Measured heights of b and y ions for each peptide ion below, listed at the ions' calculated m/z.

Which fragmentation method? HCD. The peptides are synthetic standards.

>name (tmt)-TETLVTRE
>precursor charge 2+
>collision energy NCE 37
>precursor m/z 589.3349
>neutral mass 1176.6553
| mass/charge | relative abundance | label |
| ----- | ----- | ----- |
| 148.060 | 5 | y1 |
| 304.162 | 8 | y2 |
| 331.218 | 19 | b1 |
| 405.209 | 11 | y3 |
| 460.260 | 29 | b2 |
| 504.278 | 8 | y4 |
| 515.808 | 54 | b7++ |
| 561.308 | 93 | b3 |
| 617.362 | 10 | y5 |
| 674.392 | 100 | b4 |
| 718.409 | 36 | y6 |
| 773.461 | 73 | b5 |
| 847.452 | 25 | y7 |
| 874.508 | 19 | b6 |

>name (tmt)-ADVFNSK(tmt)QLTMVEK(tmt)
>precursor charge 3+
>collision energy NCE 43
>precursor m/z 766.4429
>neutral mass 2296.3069
| mass/charge | relative abundance | label |
| ----- | ----- | ----- |
| 301.207 | 26 | b1 |
| 376.276 | 51 | y1 |
| 416.234 | 100 | b2 |
| 505.318 | 23 | y2 |
| 515.303 | 29 | b3 |
| 604.387 | 15 | y3 |
| 610.856 | 8 | b7++ |
| 662.371 | 16 | b4 |
| 674.885 | 16 | b8++ |
| 717.941 | 3 | y8++ |
| 731.427 | 8 | b9++ |
| 735.427 | 12 | y4 |
| 776.414 | 13 | b5 |
| 781.951 | 5 | b10++ |
| 818.479 | 4 | y10++ |
| 836.475 | 15 | y5 |
| 847.471 | 3 | b11++ |
| 863.446 | 7 | b6 |
| 897.005 | 2 | b12++ |
| 949.559 | 6 | y6 |
| 1077.618 | 3 | y7 |

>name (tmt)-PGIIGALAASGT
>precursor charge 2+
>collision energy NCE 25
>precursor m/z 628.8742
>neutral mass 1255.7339
| mass/charge | relative abundance | label |
| ----- | ----- | ----- |
| 120.066 | 9 | y1 |
| 177.087 | 14 | y2 |
| 264.119 | 14 | y3 |
| 335.156 | 11 | y4 |
| 406.193 | 9 | y5 |
| 610.413 | 14 | b4 |
| 667.434 | 9 | b5 |
| 738.471 | 77 | b6 |
| 851.555 | 74 | b7 |
| 922.592 | 100 | b8 |
| 993.629 | 100 | b9 |
| 1080.661 | 31 | b10 |

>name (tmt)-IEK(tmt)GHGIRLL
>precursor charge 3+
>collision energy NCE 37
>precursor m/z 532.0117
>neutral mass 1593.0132
| mass/charge | relative abundance | label |
| ----- | ----- | ----- |
| 132.102 | 12 | y1 |
| 245.186 | 10 | y2 |
| 343.254 | 28 | b1 |
| 354.729 | 4 | y6++ |
| 401.287 | 20 | y3 |
| 415.281 | 25 | b3++ |
| 443.792 | 33 | b4++ |
| 472.297 | 26 | b2 |
| 512.321 | 64 | b5++ |
| 514.371 | 6 | y4 |
| 540.832 | 100 | b6++ |
| 561.869 | 46 | y8++ |
| 571.393 | 30 | y5 |
| 597.374 | 70 | b7++ |
| 626.390 | 72 | y9++ |
| 708.452 | 13 | y6 |
| 765.473 | 26 | y7 |

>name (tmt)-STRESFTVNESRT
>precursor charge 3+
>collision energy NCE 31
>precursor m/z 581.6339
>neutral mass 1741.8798
| mass/charge | relative abundance | label |
| ----- | ----- | ----- |
| 287.679 | 15 | b3++ |
| 352.200 | 15 | b4++ |
| 363.199 | 92 | y3 |
| 519.775 | 15 | b7++ |
| 569.309 | 23 | b8++ |
| 606.284 | 31 | y5 |
| 626.330 | 31 | b9++ |
| 690.852 | 100 | b10++ |
| 705.353 | 15 | y6 |
| 734.367 | 15 | b11++ |
| 806.400 | 15 | y7 |